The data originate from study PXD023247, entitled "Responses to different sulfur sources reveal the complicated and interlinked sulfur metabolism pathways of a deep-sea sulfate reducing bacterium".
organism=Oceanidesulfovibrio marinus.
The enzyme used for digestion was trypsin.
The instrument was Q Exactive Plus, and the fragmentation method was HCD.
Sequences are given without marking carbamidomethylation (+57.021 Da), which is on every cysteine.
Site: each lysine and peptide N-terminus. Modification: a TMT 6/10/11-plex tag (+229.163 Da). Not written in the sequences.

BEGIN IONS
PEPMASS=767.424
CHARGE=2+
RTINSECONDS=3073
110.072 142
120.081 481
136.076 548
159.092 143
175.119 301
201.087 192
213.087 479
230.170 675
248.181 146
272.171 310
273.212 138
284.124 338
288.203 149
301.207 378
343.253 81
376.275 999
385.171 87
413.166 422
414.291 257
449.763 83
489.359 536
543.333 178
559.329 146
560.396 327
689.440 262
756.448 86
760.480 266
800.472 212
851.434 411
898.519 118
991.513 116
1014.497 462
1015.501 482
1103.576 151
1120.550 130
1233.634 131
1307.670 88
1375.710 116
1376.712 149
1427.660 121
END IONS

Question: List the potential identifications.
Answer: AIEAAAAAFAGWR
How sure: 99%
Alternatives: none found

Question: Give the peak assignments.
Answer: 230.17 is tag ion, 120.08 is Imm-F, 301.21 is b1, 175.12 is y1, 414.29 is b2, 543.33 is b3, 159.09 is Imm-W, 273.21 is a1, 1233.63 is y12, 1120.55 is y11, 898.52 is b8, 991.51 is y10, 756.45 is b6
Looks chimeric with: LTDYEYPDAEIAEALK (3+), giving 376.28 is y1, 489.36 is y2, 559.33 is b3, 560.40 is y3, 689.44 is y4, 760.48 is y5, 851.43 is b5, 1014.50 is b6